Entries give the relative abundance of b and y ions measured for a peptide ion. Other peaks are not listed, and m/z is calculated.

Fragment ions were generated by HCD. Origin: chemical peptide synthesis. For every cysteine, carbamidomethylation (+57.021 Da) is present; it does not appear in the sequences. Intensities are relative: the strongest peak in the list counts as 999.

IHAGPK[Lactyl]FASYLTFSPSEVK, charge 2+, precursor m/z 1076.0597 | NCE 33
- 251.150 | 999 = b2;
- 322.187 | 634 = b3;
- 559.309 | 497 = y5;
- 646.341 | 357 = y6;
- 1257.636 | 300 = y11;
- 1257.663 | 300 = b11;
- 894.457 | 260 = y8;
- 894.483 | 260 = b8;
- 1328.673 | 231 = y12;
- 147.113 | 223 = y1;
- 379.209 | 195 = b4;
- 793.409 | 171 = y7;
- 1007.541 | 146 = y9;
- 1900.969 | 124 = y17;
- 676.378 | 121 = b6;
- 246.181 | 118 = y2;
- 1019.518 | 116 = y18^2;
- 1829.932 | 114 = y16;
- 823.446 | 112 = b7;
- 1170.604 | 112 = y10;
- 1475.742 | 108 = y13;
- 1144.579 | 98 = b10;
- 1505.779 | 95 = b13;
- 981.515 | 93 = b9;
- 1772.911 | 69 = y15;
- 1592.811 | 59 = b14

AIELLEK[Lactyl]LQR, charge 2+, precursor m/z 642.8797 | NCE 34
- 858.504 | 999 = y6;
- 745.420 | 953 = y5;
- 1100.631 | 866 = y8;
- 185.128 | 793 = b2;
- 971.588 | 786 = y7;
- 314.171 | 625 = b3;
- 175.119 | 515 = y1;
- 616.378 | 459 = y4;
- 303.178 | 274 = y2;
- 416.262 | 252 = y3;
- 427.255 | 184 = b4;
- 540.339 | 45 = b5;
- 429.756 | 40 = y6^2;
- 869.498 | 21 = b7;
- 373.214 | 17 = y5^2

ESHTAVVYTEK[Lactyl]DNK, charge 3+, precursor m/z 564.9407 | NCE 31
- 806.389 | 999 = y6;
- 625.294 | 867 = b6;
- 724.362 | 502 = b7;
- 969.452 | 452 = y7;
- 705.341 | 388 = y5;
- 576.299 | 382 = y4;
- 261.156 | 324 = y2;
- 526.226 | 289 = b5;
- 147.113 | 223 = y1;
- 455.188 | 101 = b4;
- 887.426 | 92 = b8;
- 313.151 | 87 = b6^2;
- 485.230 | 86 = y7^2;
- 131.081 | 66 = y2^2;
- 362.685 | 62 = b7^2;
- 354.141 | 51 = b3;
- 353.174 | 34 = y5^2;
- 659.320 | 34 = b11^2;
- 403.698 | 31 = y6^2;
- 444.217 | 24 = b8^2;
- 263.616 | 23 = b5^2;
- 1068.521 | 18 = y8;
- 782.386 | 15 = y13^2;
- 217.082 | 7 = b2

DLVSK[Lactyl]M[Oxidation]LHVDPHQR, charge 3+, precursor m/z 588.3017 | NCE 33
- 537.289 | 999 = y4;
- 229.118 | 459 = b2;
- 718.359 | 374 = y11^2;
- 175.119 | 217 = y1;
- 888.443 | 184 = y7;
- 767.893 | 161 = y12^2;
- 652.316 | 149 = y5;
- 751.385 | 122 = y6;
- 269.148 | 98 = y4^2;
- 674.843 | 95 = y10^2;
- 1001.528 | 75 = y8;
- 303.178 | 74 = y2;
- 444.725 | 60 = y7^2;
- 574.785 | 58 = y9^2;
- 615.335 | 49 = b5;
- 328.187 | 39 = b3;
- 440.236 | 26 = y3;
- 501.267 | 16 = y8^2;
- 762.370 | 15 = b6;
- 1148.563 | 14 = y9;
- 381.689 | 14 = b6^2;
- 220.622 | 9 = y3^2

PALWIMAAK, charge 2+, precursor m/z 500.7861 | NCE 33
- 169.097 | 999 = b2;
- 147.113 | 577 = y1;
- 719.391 | 486 = y6;
- 832.475 | 403 = y7;
- 420.228 | 397 = y4;
- 533.312 | 317 = y5;
- 282.181 | 277 = b3;
- 903.512 | 232 = y8;
- 289.187 | 216 = y3;
- 218.150 | 169 = y2;
- 468.261 | 144 = b4

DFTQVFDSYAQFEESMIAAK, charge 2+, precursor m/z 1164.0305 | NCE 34
- 263.103 | 999 = b2;
- 1224.593 | 778 = y11;
- 289.187 | 627 = y3;
- 1025.497 | 463 = y9;
- 364.150 | 446 = b3;
- 147.113 | 416 = y1;
- 1736.784 | 379 = y15;
- 878.429 | 371 = y8;
- 749.386 | 368 = y7;
- 1474.688 | 349 = y13;
- 1589.715 | 323 = y14;
- 591.277 | 293 = b5;
- 492.209 | 202 = b4;
- 218.150 | 168 = y2

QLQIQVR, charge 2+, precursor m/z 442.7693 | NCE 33
- 643.389 | 999 = y5;
- 515.330 | 679 = y4;
- 175.119 | 678 = y1;
- 402.246 | 534 = y3;
- 242.150 | 308 = b2;
- 274.187 | 253 = y2;
- 756.473 | 150 = y6;
- 370.208 | 61 = b3;
- 483.293 | 28 = b4

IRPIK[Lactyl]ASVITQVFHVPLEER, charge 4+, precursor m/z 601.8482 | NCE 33
- 643.341 | 999 = y5;
- 1026.537 | 564 = y8;
- 879.468 | 501 = y7;
- 677.859 | 498 = y11^2;
- 734.401 | 424 = y12^2;
- 340.726 | 404 = b5^2;
- 742.409 | 330 = y6;
- 937.583 | 271 = b8;
- 1125.605 | 259 = y9;
- 838.515 | 253 = b7;
- 680.445 | 248 = b5;
- 480.329 | 238 = b4;
- 304.162 | 211 = y2;
- 175.119 | 203 = y1;
- 376.245 | 199 = b6^2;
- 751.482 | 165 = b6;
- 270.192 | 145 = b2;
- 827.452 | 125 = y14^2;
- 783.936 | 121 = y13^2;
- 1354.711 | 111 = y11;
- 563.306 | 103 = y9^2;
- 460.285 | 79 = b12^3;
- 1253.664 | 69 = y10;
- 546.288 | 64 = y4;
- 440.238 | 63 = y7^2;
- 862.970 | 61 = y15^2;
- 627.336 | 60 = y10^2;
- 419.761 | 53 = b7^2

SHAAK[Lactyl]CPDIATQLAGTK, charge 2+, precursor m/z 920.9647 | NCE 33
- 225.098 | 999 = b2;
- 296.135 | 666 = b3;
- 367.172 | 369 = b4;
- 567.289 | 279 = b5;
- 1114.610 | 275 = y11;
- 305.182 | 143 = y3;
- 376.219 | 142 = y4;
- 147.113 | 126 = y1;
- 489.303 | 110 = y5;
- 718.409 | 107 = y7;
- 902.531 | 74 = y9;
- 789.446 | 65 = y8;
- 617.362 | 59 = y6